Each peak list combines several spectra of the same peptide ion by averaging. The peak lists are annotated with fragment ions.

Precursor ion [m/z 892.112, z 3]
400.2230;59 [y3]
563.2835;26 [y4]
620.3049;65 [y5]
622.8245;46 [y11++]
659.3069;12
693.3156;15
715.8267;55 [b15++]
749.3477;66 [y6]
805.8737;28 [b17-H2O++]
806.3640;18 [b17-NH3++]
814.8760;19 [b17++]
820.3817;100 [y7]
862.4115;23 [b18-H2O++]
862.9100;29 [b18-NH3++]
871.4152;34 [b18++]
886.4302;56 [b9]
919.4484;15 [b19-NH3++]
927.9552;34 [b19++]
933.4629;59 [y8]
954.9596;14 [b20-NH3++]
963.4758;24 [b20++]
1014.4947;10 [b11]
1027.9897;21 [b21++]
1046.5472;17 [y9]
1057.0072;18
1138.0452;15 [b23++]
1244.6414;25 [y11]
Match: LFVHSGTSGGATSNNPTLLAEGYPQR
Conf.: 0.90
Formula: C116H180N34O39
Monoisotopic mass: 2673.3147 Da
Matched intensity: 95%
Cleavages seen: 10 of 25
Order not shown by the fragments: L1-G9, G10-A11, T12-N15, P16-T17, P24-R26

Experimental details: The sample was prepared from Zea mays. Fragmented by CID.